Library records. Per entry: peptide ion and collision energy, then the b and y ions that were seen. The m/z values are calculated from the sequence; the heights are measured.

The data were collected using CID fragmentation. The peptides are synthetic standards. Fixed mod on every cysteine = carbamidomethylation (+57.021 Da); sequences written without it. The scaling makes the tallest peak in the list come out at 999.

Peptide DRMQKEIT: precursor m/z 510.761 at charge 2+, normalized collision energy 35
233.150	60	y2
272.135	40	b2
330.168	50	b5++
394.690	190	b6++
403.176	40	b3
451.232	999	b7++
453.247	360	y7++
490.287	40	y4
531.234	250	b4
659.329	190	b5
749.386	10	y6
788.372	160	b6
901.456	30	b7

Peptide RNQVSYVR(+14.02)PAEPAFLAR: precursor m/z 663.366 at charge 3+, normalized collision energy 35
246.156	20	y2
253.658	10	y4++
271.151	20	b2
337.703	30	y6++
359.240	20	y3
374.690	20	b6++
399.210	40	b3
402.224	10	y7++
424.225	20	b7++
486.269	180	y9++
498.278	50	b4
506.309	30	y4
509.283	360	b8++
557.809	40	b9++
571.327	50	y10++
577.346	30	y5
585.310	90	b5
593.328	120	b10++
620.862	60	y11++
657.849	999	b11++
674.398	699	y6
702.393	50	y12++
706.376	20	b12++
741.894	350	b13++
745.909	120	y13++
748.374	170	b6
795.444	150	y14++
803.441	110	y7
815.428	559	b14++
847.442	260	b7
859.473	210	y15++
871.970	420	b15++
874.478	180	y8
907.489	819	b16++
916.494	679	y16++
971.531	719	y9

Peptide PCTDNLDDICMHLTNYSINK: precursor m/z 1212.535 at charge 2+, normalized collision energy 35
359.138	13	b3
374.240	27	y3
461.272	306	y4
474.165	400	b4
588.208	107	b5
610.808	13	y10++
624.335	146	y5
690.824	27	y11++
701.292	480	b6
736.784	27	b12++
738.378	266	y6
747.366	27	y12++
793.326	67	b13++
804.879	53	y13++
816.319	746	b7
839.426	573	y7
862.393	40	y14++
900.871	120	b15++
918.935	13	y15++
931.346	653	b8
952.510	773	y8
975.956	453	y16++
982.403	200	b16++
1025.919	226	b17++
1033.469	200	y17++
1044.430	173	b9
1082.461	240	b18++
1083.993	586	y18++
1089.569	759	y9
1139.482	440	b19++
1164.009	226	y19++
1220.609	266	y10
1335.501	160	b11
1380.640	866	y11
1472.560	440	b12
1493.724	999	y12
1585.644	453	b13
1608.751	813	y13
1686.692	266	b14
1723.778	400	y14
1800.735	133	b15
1836.862	80	y15
1950.905	373	y16
1963.798	173	b16

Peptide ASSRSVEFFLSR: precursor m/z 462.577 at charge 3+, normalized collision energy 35
159.076	70	b2
175.119	30	y1
201.608	10	b4++
245.124	20	b5++
262.151	679	y2
294.659	150	b6++
335.190	559	y5++
359.180	390	b7++
375.235	999	y3
399.711	70	y6++
402.210	40	b4
432.714	519	b8++
489.242	40	b5
492.761	290	y8++
506.248	480	b9++
522.303	689	y4
562.790	130	b10++
570.812	30	y9++
588.310	160	b6
606.306	40	b11++
614.328	320	y10++
657.844	120	y11++
669.372	490	y5
717.353	430	b7
798.414	120	y6
864.421	170	b8
1011.489	20	b9

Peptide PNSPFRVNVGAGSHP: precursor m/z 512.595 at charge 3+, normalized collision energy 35
212.103	230	b2
234.614	20	y5++
253.130	10	y2
263.124	20	y6++
299.135	140	b3
312.659	20	y7++
340.162	20	y3
350.182	30	b6++
369.680	20	y8++
396.188	30	b4
397.183	100	y4
399.716	100	b7++
419.214	30	y9++
456.738	160	b8++
468.220	270	y5
497.265	430	y10++
506.272	390	b9++
525.242	250	y6
534.783	30	b10++
543.256	20	b5
570.301	100	b11++
570.799	60	y11++
598.812	20	b12++
619.325	699	y12++
624.310	80	y7
642.328	30	b13++
662.841	999	y13++
699.357	50	b6
710.858	569	b14++
719.863	300	y14++
738.353	10	y8
798.426	30	b7
837.421	20	y9
912.469	20	b8

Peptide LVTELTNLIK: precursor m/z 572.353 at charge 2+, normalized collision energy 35
213.160	190	b2
260.197	50	y2
314.207	50	b3
373.281	30	y3
443.250	40	b4
466.277	260	y8++
487.324	100	y4
515.811	20	y9++
556.334	100	b5
588.372	210	y5
657.382	50	b6
701.456	130	y6
830.498	80	y7
884.509	330	b8
931.546	999	y8
997.593	150	b9
1030.614	10	y9

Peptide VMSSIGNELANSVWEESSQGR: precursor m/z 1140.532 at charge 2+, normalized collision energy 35
360.199	10	y3
447.231	70	y4
518.264	30	b5
534.263	200	y5
663.306	240	y6
689.329	10	b7
792.348	390	y7
818.371	50	b8
853.392	20	y15++
881.903	30	y16++
931.455	70	b9
938.445	80	y17++
978.428	999	y8
981.961	80	y18++
1002.492	80	b10
1025.477	180	y19++
1077.496	210	y9
1090.997	20	y20++
1116.535	120	b11
1164.528	400	y10
1203.567	70	b12
1278.571	569	y11
1302.636	160	b13
1349.608	629	y12
1462.692	370	y13
1488.715	90	b14
1591.735	130	y14
1617.758	90	b15
1705.778	110	y15
1746.800	110	b16
1762.799	400	y16
1833.832	40	b17
1875.883	20	y17
1920.864	20	b18

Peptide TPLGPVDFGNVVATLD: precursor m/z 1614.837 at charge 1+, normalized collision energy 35
565.334	40	b6
680.361	210	b7
827.430	120	b8
884.451	70	b9
935.483	100	y9
998.494	200	b10
1050.510	50	y10
1097.563	619	b11
1149.579	60	y11
1196.631	729	b12
1246.631	150	y12
1267.668	450	b13
1303.653	460	y13
1368.716	330	b14
1416.737	230	y14
1481.800	999	b15
1513.790	120	y15

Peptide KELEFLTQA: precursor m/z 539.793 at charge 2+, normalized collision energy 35
218.114	140	y2
258.145	30	b2
319.161	380	y3
371.229	150	b3
380.716	30	b6++
431.239	200	b7++
432.245	360	y4
495.269	999	b8++
500.271	450	b4
579.314	300	y5
647.340	529	b5
708.356	669	y6
760.424	929	b6
821.440	190	y7
861.472	509	b7
989.530	50	b8

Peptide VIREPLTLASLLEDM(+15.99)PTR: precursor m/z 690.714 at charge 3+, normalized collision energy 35
298.182	20	b5++
369.261	20	b3
373.219	470	y3
405.248	20	b7++
439.208	70	y7++
461.790	50	b8++
495.750	90	y8++
497.308	120	b9++
498.303	40	b4
520.255	170	y4
539.266	50	y9++
540.824	200	b10++
574.784	90	y10++
595.356	20	b5
597.366	549	b11++
631.326	40	y11++
635.282	519	y5
653.908	579	b12++
681.850	90	y12++
708.440	40	b6
718.430	360	b13++
764.324	999	y6
775.943	310	b14++
809.488	50	b7
849.461	939	b15++
851.440	20	y15++
877.408	849	y7
897.987	20	b16++
922.572	80	b8
929.491	90	y16++
948.511	200	b17++
986.033	20	y17++
990.492	70	y8
993.609	70	b9
1077.525	90	y9
1080.641	70	b10
1148.562	20	y10
1193.725	80	b11